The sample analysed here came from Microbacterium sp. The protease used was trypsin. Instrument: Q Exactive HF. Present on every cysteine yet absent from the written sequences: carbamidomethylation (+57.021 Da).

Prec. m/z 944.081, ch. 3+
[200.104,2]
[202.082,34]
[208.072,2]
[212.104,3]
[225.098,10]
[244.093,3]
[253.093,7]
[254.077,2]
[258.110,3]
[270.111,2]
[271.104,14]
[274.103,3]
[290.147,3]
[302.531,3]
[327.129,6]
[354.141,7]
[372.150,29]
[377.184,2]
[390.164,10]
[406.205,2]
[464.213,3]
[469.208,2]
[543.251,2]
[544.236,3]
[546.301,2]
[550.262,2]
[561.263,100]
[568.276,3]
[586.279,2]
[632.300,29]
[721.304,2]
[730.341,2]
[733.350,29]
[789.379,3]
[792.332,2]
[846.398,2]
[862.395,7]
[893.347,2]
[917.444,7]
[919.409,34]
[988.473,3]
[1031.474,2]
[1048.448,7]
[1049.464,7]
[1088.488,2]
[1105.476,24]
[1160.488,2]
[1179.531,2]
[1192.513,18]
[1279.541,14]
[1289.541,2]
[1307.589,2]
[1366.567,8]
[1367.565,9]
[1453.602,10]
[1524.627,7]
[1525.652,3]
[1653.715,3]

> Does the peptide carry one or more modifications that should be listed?
None.

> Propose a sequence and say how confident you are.
NSSTPVGSTFAEGAASSSSGEGETAPSSDR [0.99]

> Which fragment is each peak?
| m/z | ion |
|---|---|
| 200.104 | internal GAA |
| 202.082 | b2 |
| 244.093 | internal GEG |
| 258.110 | internal AEG |
| 271.104 | b3-H2O |
| 274.103 | internal SGE |
| 290.147 | y2 |
| 372.150 | b4-H2O |
| 377.184 | y3 |
| 390.164 | b4 |
| 464.213 | y4 |
| 469.208 | b5-H2O |
| 543.251 | y5-H2O |
| 544.236 | y5-NH3 |
| 561.263 | y5 |
| 568.276 | b6-H2O |
| 586.279 | b6 |
| 632.300 | y6 |
| 730.341 | b8 |
| 733.350 | y7 |
| 862.395 | y8 |
| 919.409 | y9 |
| 1031.474 | b11-H2O |
| 1048.448 | y10 |
| 1105.476 | y11 |
| 1192.513 | y12 |
| 1279.541 | y13 |
| 1289.541 | b14-NH3 |
| 1366.567 | y14 |
| 1367.565 | y14+i |
| 1453.602 | y15 |
| 1524.627 | y16 |

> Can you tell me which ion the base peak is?
It is y5 at m/z 561.263: the last 5 residues (PSSDR), charge 1+.

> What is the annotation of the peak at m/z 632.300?
For m/z 632.300, the assignment is y6: the last 6 residues (APSSDR), charge 1+.